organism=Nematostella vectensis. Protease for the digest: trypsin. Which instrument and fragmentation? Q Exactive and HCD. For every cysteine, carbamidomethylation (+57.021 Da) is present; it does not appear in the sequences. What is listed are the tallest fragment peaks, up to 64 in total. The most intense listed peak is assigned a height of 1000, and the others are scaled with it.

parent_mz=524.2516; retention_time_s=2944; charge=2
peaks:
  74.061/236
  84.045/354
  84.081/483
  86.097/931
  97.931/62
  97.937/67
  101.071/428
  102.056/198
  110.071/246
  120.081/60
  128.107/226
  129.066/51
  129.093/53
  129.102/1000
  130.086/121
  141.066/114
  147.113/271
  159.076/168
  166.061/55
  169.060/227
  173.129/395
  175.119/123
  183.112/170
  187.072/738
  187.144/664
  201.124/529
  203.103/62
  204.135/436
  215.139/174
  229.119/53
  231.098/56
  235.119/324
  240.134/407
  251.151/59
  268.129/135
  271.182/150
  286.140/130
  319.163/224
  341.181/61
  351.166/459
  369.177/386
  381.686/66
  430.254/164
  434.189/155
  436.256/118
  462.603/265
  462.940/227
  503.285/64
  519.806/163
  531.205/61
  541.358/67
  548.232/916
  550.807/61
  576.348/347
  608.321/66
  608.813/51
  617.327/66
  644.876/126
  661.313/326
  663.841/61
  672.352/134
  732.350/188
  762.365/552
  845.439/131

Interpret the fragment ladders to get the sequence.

Precursor m/z = 524.2516, charge = 2+, neutral mass = 1046.489 Da.

y series read C-terminus first; origin at water plus a proton (19.018):
y1 147.113: +128.095 = K
y2 204.135: +57.022 = G
y3 319.163: +115.028 = D
y4 434.189: +115.026 = D
y5 548.232: +114.043 = N
y6 661.313: +113.081 = L/I
y7 762.365: +101.052 = T
Gap between the last y ion and the whole peptide (MH+): 285.13 = a gap that could be E + R, or V + W

b series (read from the N-terminus; start 1.007, a proton):
b(n) 187.072: +186.065 = a gap that could be W, or A + D, or E + G
b(n) 286.140: +99.068 = V

What the steps support is (186.065 Da)VTLNDDGK; they leave the rest open. Read L as L or I.

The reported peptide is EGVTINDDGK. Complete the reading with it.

EG accounts for the 186.065 gap (calc. 186.064).
The whole peptide comes to 1046.488 Da, against 1046.489 measured.

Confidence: 0.99
Assignments:
74.06	T immonium
84.05	E-H2O immonium
84.08	K-NH3 immonium
86.10	L/I immonium
102.06	a1
129.10	y1-H2O
130.09	y1-NH3
147.11	y1
159.08	a2
169.06	b2-H2O
187.07	b2
204.14	y2
268.13	b3-H2O
286.14	b3
319.16	y3
369.18	b4-H2O
381.69	y7 2+
434.19	y4
531.21	y5-NH3
548.23	y5
661.31	y6
762.37	y7